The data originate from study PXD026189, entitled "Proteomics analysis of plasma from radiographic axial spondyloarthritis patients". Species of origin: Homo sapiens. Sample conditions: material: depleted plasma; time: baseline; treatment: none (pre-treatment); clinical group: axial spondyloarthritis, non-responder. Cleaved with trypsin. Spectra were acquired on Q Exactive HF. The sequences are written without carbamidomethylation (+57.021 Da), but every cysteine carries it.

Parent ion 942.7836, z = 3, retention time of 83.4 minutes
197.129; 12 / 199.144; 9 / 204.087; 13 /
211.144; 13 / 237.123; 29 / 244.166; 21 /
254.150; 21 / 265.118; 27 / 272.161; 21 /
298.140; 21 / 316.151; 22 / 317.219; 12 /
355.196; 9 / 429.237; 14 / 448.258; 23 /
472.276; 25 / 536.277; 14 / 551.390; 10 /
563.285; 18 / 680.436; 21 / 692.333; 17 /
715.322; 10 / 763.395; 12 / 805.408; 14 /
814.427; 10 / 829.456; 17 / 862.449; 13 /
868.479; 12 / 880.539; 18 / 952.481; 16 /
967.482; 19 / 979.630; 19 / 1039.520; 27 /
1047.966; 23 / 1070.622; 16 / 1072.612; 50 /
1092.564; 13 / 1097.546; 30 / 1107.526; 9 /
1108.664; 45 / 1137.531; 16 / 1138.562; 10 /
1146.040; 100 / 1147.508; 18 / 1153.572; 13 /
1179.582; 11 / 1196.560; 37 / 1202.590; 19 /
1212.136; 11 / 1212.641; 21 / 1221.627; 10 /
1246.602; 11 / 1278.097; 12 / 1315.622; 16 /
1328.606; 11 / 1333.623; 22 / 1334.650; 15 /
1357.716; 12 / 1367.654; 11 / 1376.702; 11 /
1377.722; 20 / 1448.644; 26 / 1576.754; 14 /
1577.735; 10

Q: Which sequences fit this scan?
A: GITYTPVSSTNEKDMYSFLEDMGLK, very strong

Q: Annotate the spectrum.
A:
197.129,int(PV)
237.123,int(TY-CO)
244.166,a3
254.150,b3-H2O
265.118,int(TY)
272.161,b3
317.219,y3
448.258,y4
536.277,b5
563.285,y5
692.333,y6
805.408,y7
952.481,y8
1039.520,y9
1047.966,y18++
1137.531,y20-NH3++
1146.040,y20++
1196.560,y21++
1202.590,y10
1278.097,y22++
1315.622,y11-H2O
1328.606,y23++
1333.623,y11
1448.644,y12
1576.754,y13

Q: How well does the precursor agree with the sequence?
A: Theoretical m/z = 942.7786, thus error = +5.3 ppm.

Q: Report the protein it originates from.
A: Alpha-2-macroglobulin (A2M, P01023), residues 652 to 676.

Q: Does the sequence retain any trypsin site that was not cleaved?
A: The number of missed sites is 1: after K13.